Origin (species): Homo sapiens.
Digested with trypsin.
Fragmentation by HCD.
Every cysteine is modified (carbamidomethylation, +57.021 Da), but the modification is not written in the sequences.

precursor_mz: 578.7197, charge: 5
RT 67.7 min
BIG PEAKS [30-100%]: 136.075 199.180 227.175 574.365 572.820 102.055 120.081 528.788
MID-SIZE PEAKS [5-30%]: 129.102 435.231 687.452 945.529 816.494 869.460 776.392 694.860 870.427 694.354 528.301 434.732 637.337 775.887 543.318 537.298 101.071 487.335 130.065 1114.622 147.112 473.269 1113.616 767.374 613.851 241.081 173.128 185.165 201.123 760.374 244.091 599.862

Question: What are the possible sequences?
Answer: LLTAERDKLSVLYNEAQEELSALRK
ID confidence: 99%

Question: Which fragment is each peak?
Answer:
- 101.07: imm Q
- 102.06: imm E
- 129.10: y1-H2O
- 136.08: imm Y
- 147.11: y1
- 173.13: internal-LS-CO
- 199.18: a2
- 201.12: internal-LS
- 227.18: b2
- 244.09: internal-NE
- 473.27: y8++
- 487.34: y4
- 528.30: b5
- 528.79: y9-NH3++
- 537.30: y9++
- 572.82: y10++
- 574.37: y5
- 613.85: b11++
- 637.34: y11++
- 687.45: y6
- 694.35: y12++
- 694.86: y12++ isotope
- 767.37: y13-NH3++
- 775.89: y13++
- 776.39: y13++ isotope
- 816.49: y7
- 945.53: y8

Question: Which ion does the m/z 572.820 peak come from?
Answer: The peak at m/z 572.820 is assigned to y10++, which represents the last 10 residues (AQEELSALRK), charge 2+.

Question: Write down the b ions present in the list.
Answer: b2, b5 and b11.